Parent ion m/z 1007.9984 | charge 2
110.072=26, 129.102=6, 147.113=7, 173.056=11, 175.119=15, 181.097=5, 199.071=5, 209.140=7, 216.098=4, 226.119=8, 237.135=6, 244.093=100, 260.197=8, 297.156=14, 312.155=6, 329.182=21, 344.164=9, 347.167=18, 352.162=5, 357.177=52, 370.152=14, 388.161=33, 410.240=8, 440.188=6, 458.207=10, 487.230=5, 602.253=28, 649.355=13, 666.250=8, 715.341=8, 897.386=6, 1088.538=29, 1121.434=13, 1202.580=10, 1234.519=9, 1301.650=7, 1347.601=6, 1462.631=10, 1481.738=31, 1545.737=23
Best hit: DGAIIPM[+15.9949]VNPNNNPYEIK - confident
Precursor error: -0.4 ppm; Matched intensity: 57%; Cleavages seen: 10 of 17; Order not shown by the fragments: D1-G2, P6-M7, P10-N13, P14-E16
Peak annotations:
y(1)+ 147.113
y(2)+ 260.197
y(5)+ 649.355
y(9)+ 1088.538
y(10)+ 1202.580
y(11)+ 1301.650
y(13)+ 1545.737
b(2)+ 173.056
b(3)+ 244.093
b(4)+ 357.177
y(1)-H2O+ 129.102
y(13)-CH4SO+ 1481.738
a(3)+ 216.098
a(4)+ 329.182
int PM[+15.9949]V 344.164
int NPNN 440.188
int PM[+15.9949]VN 458.207

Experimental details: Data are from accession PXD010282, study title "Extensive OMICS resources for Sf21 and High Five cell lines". Species in the dataset: Spodoptera frugiperda and Trichoplusia ni. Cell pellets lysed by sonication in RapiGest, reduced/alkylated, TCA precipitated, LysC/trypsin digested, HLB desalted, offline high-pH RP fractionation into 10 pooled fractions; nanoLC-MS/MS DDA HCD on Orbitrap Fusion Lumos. Recorded for this sample: strain: Sf21; material: cells; extract: tryptic peptides, high pH reversed-phase prefractionated; method: MaxQuant Andromeda peak list, HCD FTMS. The protein sample was treated with trypsin for digestion. Fragment peaks have been charge-reduced to 1+ wherever their charge could be determined.